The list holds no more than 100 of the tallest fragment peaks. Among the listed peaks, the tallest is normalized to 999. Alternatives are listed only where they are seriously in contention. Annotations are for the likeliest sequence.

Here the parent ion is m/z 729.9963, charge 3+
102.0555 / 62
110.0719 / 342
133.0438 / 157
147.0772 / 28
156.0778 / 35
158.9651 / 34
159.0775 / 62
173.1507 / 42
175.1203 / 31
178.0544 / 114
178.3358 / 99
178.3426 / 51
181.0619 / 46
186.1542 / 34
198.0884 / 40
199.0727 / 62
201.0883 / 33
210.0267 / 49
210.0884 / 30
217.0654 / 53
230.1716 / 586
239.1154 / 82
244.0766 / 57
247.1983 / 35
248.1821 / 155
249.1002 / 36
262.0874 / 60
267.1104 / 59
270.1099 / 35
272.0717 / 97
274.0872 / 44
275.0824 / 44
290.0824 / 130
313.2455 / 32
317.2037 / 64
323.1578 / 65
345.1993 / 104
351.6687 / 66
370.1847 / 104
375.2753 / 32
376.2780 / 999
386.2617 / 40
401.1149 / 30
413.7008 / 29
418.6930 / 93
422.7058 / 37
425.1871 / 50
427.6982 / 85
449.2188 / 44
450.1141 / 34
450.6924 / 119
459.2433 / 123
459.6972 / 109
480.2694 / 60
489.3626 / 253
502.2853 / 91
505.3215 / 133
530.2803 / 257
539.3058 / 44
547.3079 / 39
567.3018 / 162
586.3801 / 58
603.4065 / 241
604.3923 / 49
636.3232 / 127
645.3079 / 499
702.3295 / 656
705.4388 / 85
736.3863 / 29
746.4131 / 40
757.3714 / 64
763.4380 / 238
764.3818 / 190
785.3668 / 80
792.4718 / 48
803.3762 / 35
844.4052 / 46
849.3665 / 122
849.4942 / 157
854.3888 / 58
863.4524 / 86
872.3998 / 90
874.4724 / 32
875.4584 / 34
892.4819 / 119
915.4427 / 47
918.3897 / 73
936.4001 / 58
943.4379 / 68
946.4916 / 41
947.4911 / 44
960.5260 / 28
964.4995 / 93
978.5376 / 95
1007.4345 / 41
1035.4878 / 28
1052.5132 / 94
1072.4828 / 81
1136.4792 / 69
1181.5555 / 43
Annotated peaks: y1 +K[+229.1629] 376.28 | y2 +I 489.36 | y3 +N 603.41 | y4 +C[+57.0215] 763.44 | y5 +E 892.48 | y6 +C[+57.0215] 1052.51 | y7 +E 1181.56 | b1 +[+229.1629]-D 345.20 | b3 +GG 459.24 | b4 +A 530.28 | b5 +D 645.31 | b6 +G 702.33 | b7 +M[+15.9949] 849.37 | b8 +S 936.40 | b9 +A 1007.43 | b10 +E 1136.48 | y3-NH3 586.38 | y4-NH3 746.41 | y5-H2O 874.47 | y5-NH3 875.46 | y6-NH3 1035.49 | b7-CH4SO 785.37 | b8-CH4SO 872.40 | b8-H2O 918.39 | b9-CH4SO 943.44 | b10-CH4SO 1072.48 | a1 317.20 | a4 502.29 | SA internal 159.08 | AE internal 201.09 | EC[+57.0215]-CO internal 262.09 | EC[+57.0215]-H2O internal 272.07 | C[+57.0215]N internal 275.08 | EC[+57.0215] internal 290.08 | C[+57.0215]EC[+57.0215] internal 450.11 | imm. E 102.06 | imm. C(cam) 133.04 | whole tag 230.17
Candidates:
* [+229.1629]-DGGADGM[+15.9949]SAEC[+57.0215]EC[+57.0215]NIK[+229.1629] - 0.99
Modifications: a TMT 6/10/11-plex tag on the N-terminus, oxidation on M7, carbamidomethylation on C11, carbamidomethylation on C13 and a TMT 6/10/11-plex tag on K16 | Molecular formula: C80[13C]8H144N22[15N]2O34S3 | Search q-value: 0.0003 | Protein's organism: Homo sapiens | Observed mass: 2186.967 Da | Residues whose order the peaks leave open: none

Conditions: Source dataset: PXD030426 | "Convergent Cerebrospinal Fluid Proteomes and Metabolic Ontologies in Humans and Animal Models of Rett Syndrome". Species listed for the study: Homo sapiens and Rattus norvegicus. For digestion, trypsin was used. Instrument: Orbitrap Fusion Lumos (fragmentation by HCD).